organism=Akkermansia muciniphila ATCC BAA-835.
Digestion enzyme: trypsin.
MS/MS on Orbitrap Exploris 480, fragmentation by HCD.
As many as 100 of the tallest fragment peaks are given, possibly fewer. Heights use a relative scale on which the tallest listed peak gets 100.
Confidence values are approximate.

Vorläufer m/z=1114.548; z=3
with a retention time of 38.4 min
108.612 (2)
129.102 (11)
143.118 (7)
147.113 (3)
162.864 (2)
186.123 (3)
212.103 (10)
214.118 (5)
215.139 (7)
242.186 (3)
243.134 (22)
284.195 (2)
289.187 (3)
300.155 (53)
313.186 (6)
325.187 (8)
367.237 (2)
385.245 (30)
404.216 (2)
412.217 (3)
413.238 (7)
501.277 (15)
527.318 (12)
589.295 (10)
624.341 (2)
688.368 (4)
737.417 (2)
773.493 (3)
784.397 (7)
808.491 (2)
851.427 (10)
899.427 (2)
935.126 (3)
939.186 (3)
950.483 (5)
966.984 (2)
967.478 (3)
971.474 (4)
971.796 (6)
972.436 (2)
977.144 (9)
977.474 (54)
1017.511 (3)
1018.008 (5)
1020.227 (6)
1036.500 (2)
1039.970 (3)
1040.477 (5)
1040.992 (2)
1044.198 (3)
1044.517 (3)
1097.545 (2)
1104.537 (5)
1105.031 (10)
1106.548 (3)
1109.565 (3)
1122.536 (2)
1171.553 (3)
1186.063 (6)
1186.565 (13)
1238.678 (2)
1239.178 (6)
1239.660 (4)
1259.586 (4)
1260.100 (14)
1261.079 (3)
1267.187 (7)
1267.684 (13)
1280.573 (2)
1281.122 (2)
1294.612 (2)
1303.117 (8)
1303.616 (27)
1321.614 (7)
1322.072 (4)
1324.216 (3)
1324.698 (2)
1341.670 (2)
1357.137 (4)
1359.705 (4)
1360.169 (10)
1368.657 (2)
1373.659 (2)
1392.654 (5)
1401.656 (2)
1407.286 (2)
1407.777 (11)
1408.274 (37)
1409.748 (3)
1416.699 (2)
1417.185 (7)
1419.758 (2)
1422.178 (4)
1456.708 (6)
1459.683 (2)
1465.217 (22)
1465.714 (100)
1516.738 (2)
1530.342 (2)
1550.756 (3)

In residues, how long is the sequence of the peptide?
30 residues in total.

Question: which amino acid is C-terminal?
It is lysine (K).

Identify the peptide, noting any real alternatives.
LEGIPNLSFYC[Propionamide]TGGHFDREALVYVGQDAAK (90%)

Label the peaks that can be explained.
y1-H2O 129.102 | y1 147.113 | a2 215.139 | b2 243.134 | internal ALV 284.195 | y3 289.187 | b3 300.155 | internal IPN 325.187 | a4 385.245 | y4 404.216 | internal PNLS 412.217 | b4 413.238 | y6 589.295 | b6 624.341 | y7 688.368 | b7 737.417 | y8 851.427 | y9 950.483 | y18++ 966.984 | y18++ isotope 967.478 | y19++ 1017.511 | y19++ isotope 1018.008 | y20++ 1104.537 | y20++ isotope 1105.031 | y21++ 1186.063 | y21++ isotope 1186.565 | y22++ 1259.586 | y23-NH3++ 1294.612 | y23++ 1303.117 | b24-NH3++ 1368.657 | b12-NH3 1392.654 | y25++ 1416.699 | y13 1419.758 | y26-NH3++ 1456.708 | y26++ 1465.217

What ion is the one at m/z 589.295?
Identity of m/z 589.295: y6 - the last 6 residues (GQDAAK), charge 1+.

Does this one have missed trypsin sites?
The count is 1, after R18.